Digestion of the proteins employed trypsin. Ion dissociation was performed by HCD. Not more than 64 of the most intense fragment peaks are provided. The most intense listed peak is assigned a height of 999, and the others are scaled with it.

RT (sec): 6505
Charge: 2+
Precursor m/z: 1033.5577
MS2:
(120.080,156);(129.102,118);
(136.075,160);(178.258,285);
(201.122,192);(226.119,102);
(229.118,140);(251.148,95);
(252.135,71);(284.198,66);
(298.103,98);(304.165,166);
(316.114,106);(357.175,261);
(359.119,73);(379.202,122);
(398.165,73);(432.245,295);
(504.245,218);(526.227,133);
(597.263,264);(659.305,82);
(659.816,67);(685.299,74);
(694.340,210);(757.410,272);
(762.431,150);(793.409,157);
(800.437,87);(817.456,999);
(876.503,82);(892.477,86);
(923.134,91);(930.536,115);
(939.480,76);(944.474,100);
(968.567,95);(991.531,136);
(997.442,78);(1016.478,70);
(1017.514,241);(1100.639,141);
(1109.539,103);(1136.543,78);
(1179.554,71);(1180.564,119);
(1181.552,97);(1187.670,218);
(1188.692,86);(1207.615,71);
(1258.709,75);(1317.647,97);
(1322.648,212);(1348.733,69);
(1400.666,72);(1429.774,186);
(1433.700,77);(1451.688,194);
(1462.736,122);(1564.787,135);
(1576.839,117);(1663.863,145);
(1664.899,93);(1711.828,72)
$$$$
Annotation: y7 at 817.456, y11 at 1187.670, y14 at 1429.774, b3 at 304.165, immonium F at 120.080, y16 at 1663.863, y10 at 1100.639, a2 at 129.102, y15 at 1576.839, y8 at 930.536, y12 at 1258.709
Best match: GVFVSFGNASGLIPPFSITR
Match probability: 0.90
Formula: C97H148N24O26 | Error: +0.6 ppm | Matched intensity: 27% | Bond coverage: 9 of 19 | Measured neutral mass: 2065.101 Da | Order taken from the database: G1-F3, G7-N8, G11-L12, P14-R20